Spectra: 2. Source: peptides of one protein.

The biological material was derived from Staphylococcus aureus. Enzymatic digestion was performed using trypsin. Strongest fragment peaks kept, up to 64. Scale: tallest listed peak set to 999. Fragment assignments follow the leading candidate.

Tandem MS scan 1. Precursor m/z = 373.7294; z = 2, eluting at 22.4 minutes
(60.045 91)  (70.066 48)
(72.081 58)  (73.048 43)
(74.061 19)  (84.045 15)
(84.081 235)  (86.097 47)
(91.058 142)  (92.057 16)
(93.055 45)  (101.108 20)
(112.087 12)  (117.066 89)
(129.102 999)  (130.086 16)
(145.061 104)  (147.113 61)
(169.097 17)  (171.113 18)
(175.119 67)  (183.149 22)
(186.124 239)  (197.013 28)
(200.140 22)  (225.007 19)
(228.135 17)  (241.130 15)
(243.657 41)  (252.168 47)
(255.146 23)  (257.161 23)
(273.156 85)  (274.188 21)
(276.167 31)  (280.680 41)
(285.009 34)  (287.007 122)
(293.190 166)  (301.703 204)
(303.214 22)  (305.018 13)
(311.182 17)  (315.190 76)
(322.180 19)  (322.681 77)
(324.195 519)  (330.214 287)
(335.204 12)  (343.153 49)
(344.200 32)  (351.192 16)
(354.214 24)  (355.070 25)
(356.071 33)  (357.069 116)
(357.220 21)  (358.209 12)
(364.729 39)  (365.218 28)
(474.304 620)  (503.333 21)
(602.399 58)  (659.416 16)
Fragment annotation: 274.188 y2 | 474.304 y4 | 602.399 y5 | 301.703 y5²⁺ | 659.416 y6 | 330.214 y6²⁺ | 145.061 b2 | 273.156 b3 | 315.190 b6²⁺ | 257.161 y2-NH3 | 358.209 y3-NH3 | 293.190 y5-NH3²⁺ | 255.146 b3-H2O | 354.214 b4-H2O | 228.135 b5-H2O²⁺ | 60.045 a1 | 117.066 a2 | 364.729 precursor-H2O²⁺ | 365.218 precursor-NH3²⁺ | 72.081 Imm-V | 74.061 Imm-T | 84.081 Imm-K-NH3 | 101.108 Imm-K | 112.087 Imm-R-NH3
ID: SGKVTRV (very strong, 99%)

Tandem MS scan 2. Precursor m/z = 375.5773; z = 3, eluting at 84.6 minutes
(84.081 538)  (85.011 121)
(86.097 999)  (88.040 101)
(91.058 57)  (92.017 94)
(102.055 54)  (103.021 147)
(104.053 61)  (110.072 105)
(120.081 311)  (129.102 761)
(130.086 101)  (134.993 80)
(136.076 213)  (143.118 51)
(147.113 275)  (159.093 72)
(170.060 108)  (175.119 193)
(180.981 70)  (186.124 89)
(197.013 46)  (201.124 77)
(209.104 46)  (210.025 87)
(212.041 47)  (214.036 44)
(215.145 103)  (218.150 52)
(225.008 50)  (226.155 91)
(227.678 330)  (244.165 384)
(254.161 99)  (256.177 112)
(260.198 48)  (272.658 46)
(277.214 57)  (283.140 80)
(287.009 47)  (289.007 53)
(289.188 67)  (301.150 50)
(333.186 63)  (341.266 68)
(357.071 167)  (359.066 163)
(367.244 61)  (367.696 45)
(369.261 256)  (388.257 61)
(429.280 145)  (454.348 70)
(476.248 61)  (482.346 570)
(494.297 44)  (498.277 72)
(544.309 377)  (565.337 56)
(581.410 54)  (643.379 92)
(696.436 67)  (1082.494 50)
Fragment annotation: 147.113 y1 | 244.165 y2 | 429.280 y4 | 215.145 y4²⁺ | 544.309 y5 | 272.658 y5²⁺ | 643.379 y6 | 256.177 b2 | 369.261 b3 | 482.346 b4 | 581.410 b5 | 696.436 b6 | 129.102 y1-H2O | 130.086 y1-NH3 | 226.155 y2-H2O | 120.081 b2-NH3²⁺ | 341.266 a3 | 454.348 a4 | 186.124 int GK | 301.150 int DGK | 84.081 Imm-K-NH3 | 86.097 Imm-L/I | 88.040 Imm-D
ID: VRILVDGKPK (very strong, 99%)

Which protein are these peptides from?
Large ribosomal subunit protein bL28 (rpmB, P66152).

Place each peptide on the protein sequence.
VRILVDGKPK (36-45), SGKVTRV (56-62).

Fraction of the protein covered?
Sequence coverage is 27% (17 of 62 residues).